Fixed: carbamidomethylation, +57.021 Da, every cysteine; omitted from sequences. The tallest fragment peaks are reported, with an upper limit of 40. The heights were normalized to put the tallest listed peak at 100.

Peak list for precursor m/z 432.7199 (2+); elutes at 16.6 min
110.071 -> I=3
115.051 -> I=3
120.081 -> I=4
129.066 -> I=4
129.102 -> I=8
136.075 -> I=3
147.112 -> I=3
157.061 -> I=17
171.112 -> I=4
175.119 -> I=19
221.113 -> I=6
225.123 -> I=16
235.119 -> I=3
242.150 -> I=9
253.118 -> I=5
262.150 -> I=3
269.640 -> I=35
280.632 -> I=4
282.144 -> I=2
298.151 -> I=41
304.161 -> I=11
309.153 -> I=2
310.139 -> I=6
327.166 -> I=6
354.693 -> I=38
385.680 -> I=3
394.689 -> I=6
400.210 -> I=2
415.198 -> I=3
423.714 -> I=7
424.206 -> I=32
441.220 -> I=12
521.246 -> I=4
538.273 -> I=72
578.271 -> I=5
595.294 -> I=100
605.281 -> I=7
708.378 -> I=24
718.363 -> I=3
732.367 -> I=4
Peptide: [+42.0106]-NLGPHER
Chance of being right: 85%
Alternatives: another sequence or form (15%)
Mods: acetylation on the N-terminus
Theoretical neutral mass: 863.4250 Da
Bond coverage: 6 of 6
Residues the ladder does not order: none
What each peak is:
ion	m/z
imm H	110.07
a(1)	129.07
b(1)	157.06
internal-LG	171.11
y(1)	175.12
internal-PH	235.12
a(2)	242.15
b(2)-NH3	253.12
y(4)++	269.64
y(5)++	298.15
y(2)	304.16
b(3)-H2O	309.15
b(3)-NH3	310.14
b(3)	327.17
y(6)++	354.69
prec-H2O++	423.71
prec-NH3++	424.21
y(3)	441.22
y(4)-NH3	521.25
y(4)	538.27
y(5)-NH3	578.27
y(5)	595.29
y(6)	708.38

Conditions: Experimental condition: run type: standard; material: synthetic tryptic peptide pool. Acquisition details: instrument Orbitrap Fusion ETD, fragmentation HCD. Sample: chemically synthesised peptides.